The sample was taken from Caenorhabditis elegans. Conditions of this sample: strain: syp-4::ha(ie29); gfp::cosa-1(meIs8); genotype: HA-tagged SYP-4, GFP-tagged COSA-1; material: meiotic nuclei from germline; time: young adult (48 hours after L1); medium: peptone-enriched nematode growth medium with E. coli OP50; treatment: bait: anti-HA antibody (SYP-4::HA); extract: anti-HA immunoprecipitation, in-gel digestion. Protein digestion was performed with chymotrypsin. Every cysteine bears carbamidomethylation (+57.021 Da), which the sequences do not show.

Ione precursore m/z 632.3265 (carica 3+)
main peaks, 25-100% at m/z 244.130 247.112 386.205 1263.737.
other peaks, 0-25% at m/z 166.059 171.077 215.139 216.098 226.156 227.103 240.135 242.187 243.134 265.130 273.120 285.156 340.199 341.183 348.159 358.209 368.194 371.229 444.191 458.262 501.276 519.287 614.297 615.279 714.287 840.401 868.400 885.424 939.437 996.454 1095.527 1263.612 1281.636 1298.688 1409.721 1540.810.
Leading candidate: LEKSVVGPKFEGDHQPQ
Conf.: leaning, 80%
Competing matches: another sequence or form (doubtful, 20%)
Neutral mass: 1893.958 Da
Matched peaks: 244.13 -> y2 | 215.14 -> a2 | 371.23 -> b3 | 227.10 -> y2-NH3 | 458.26 -> b4 | 243.13 -> b2